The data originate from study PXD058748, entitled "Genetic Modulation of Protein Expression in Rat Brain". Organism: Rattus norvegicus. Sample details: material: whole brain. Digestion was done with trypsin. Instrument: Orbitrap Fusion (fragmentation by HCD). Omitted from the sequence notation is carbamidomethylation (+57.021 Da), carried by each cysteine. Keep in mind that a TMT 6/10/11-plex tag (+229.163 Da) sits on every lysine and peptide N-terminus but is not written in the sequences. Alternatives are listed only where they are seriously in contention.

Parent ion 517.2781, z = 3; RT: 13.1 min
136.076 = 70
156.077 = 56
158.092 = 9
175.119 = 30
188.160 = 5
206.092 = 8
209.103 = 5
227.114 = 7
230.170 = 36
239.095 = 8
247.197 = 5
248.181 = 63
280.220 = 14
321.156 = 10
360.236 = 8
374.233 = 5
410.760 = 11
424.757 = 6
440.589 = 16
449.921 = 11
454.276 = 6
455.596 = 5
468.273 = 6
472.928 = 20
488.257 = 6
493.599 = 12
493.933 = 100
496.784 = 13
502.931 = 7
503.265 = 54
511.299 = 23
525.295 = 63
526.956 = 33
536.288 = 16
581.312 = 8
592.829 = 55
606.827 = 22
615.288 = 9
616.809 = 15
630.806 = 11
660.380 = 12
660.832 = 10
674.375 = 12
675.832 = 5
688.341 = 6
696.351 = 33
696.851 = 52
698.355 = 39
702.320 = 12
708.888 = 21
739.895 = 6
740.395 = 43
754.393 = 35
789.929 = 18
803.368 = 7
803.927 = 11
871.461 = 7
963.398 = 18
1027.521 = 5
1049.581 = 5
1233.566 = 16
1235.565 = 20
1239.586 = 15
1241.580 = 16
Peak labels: {"136.076": "imm. Y", "525.295": "b6²⁺", "230.170": "cleaved tag", "175.119": "y1", "606.827": "b7²⁺", "963.398": "y8", "496.784": "b5²⁺", "702.320": "y6", "321.156": "y2-NH3", "158.092": "y1-NH3", "615.288": "y5", "803.368": "y7", "468.273": "b4²⁺", "424.757": "b3²⁺", "1049.581": "b6", "374.233": "b2²⁺"}
Peptide: KCTSGGYYR
ID confidence: almost certain
Other candidates: nothing close
Modified residues: only the fixed ones | Calculated mass: 1548.8124 Da | Precursor error: +0.0 ppm | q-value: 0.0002 | Protein's organism: Rattus norvegicus